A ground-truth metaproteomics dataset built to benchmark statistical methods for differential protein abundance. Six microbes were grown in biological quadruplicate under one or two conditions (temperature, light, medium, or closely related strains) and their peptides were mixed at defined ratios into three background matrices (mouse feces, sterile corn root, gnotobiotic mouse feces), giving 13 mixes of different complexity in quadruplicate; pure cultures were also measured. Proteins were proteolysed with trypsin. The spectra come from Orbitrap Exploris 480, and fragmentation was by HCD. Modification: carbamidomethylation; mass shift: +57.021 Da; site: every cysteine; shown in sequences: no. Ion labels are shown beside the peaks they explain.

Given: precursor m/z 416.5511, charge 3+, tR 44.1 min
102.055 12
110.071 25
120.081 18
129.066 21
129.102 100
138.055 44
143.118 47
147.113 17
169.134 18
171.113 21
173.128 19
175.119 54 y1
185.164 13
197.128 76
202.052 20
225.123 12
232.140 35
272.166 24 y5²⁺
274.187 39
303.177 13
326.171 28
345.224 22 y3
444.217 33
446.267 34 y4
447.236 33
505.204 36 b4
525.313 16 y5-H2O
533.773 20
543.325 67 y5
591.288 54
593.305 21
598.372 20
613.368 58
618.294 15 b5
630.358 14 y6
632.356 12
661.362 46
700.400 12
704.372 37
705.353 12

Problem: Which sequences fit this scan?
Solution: KNM[Oxidation]DLSPTGIR
Match confidence: 0.99

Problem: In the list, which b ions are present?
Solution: b4 and b5.

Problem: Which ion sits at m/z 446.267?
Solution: The signal at m/z 446.267 corresponds to y4, namely the last 4 residues (TGIR), charge 1+.

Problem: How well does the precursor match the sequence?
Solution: The m/z should be 416.5519 in theory, so the error is -2.0 ppm.

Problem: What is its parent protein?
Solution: Methionine adenosyltransferase (metK, Q1MMC2, Rhizobium johnstonii), residues 356 to 366; it is shared, with other genes numbering 6.